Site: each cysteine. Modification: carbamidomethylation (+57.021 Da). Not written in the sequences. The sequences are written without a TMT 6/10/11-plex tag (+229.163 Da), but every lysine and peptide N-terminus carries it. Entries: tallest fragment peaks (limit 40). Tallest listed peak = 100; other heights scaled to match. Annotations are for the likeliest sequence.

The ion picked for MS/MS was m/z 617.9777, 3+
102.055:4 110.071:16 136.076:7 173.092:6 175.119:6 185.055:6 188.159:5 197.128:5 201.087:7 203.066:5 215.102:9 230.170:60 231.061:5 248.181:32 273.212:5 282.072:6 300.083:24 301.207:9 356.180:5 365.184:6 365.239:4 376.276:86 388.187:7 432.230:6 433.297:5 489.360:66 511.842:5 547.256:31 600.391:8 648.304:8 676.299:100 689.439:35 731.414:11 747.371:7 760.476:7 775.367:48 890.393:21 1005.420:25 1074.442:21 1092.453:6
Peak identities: b4 (676.299), y1 (376.276), y2 (489.360), whole tag (230.170), b5 (775.367), y4 (689.439), b3 (547.256), b7 (1005.420), b8-18 (1074.442), b6 (890.393), VD internal (215.102), a4 (648.304), y3-18 (600.391), y5 (760.476), a5 (747.371), AE internal (201.087), DS-18 internal (185.055), b2 (432.230), b8 (1092.453), AE-28 internal (173.092), DD internal (231.061), DS internal (203.066), immonium E (102.055)
Shortlist:
#1 SDDEVDDSAAELK, almost certain, 99%
Chemical formula: C71[13C]8H128N16[15N]2O32
Share of listed intensity explained: 78%

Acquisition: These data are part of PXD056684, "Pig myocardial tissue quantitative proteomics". The sample was taken from Sus scrofa domesticus. Sample conditions: strain: Large White; material: myocardial tissue. Protein digestion was performed with trypsin. The instrument in this experiment was Orbitrap Fusion; ions were fragmented by HCD.